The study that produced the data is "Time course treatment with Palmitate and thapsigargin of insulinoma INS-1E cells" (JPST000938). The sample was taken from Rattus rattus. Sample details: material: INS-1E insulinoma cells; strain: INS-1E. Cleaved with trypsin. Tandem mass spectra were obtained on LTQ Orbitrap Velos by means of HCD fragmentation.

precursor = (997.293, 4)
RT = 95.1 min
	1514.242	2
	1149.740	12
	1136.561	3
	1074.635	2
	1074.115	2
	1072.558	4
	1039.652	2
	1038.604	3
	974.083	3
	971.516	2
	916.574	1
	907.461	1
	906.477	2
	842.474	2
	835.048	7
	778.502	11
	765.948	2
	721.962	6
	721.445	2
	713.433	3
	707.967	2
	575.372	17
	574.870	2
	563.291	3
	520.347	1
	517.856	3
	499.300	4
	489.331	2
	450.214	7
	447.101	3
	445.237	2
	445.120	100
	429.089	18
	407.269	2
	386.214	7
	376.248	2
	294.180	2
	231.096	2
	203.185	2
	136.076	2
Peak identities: 136.08: imm Y, 294.18: int(PPV), 376.25: b1, 386.21: y4-CH4SO, 407.27: int(PPVI), 450.21: y4, 489.33: b2, 499.30: y5-CH4SO, 517.86: b4++, 520.35: int(PPVIL), 563.29: y5, 575.37: b5++, 713.43: b8-NH3++, 721.96: b8++, 778.50: b9++, 835.05: b10++, 842.47: y8-CH4SO, 906.48: y8, 916.57: b11++, 971.52: y9-CH4SO, 974.08: b12++, 1038.60: b13++, 1072.56: y10-CH4SO, 1074.12: b14++, 1074.64: b14++ isotope, 1136.56: y10, 1149.74: b5
Leading candidate: (+304.21)-AILK(+304.21)DPPVILYDEATSSLDSITEETILGAM(+15.99)R 0.99
Modified residues: an iTRAQ 8-plex tag on the N-terminus, an iTRAQ 8-plex tag on K4 and oxidation on M30; Theoretical neutral mass: 3985.1431 Da; Share of listed intensity explained: 45%; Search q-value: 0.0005; Residues the ladder does not order: L3-K4, P6-V8, T15-I21, T22-E23, E24-I26, G28-R31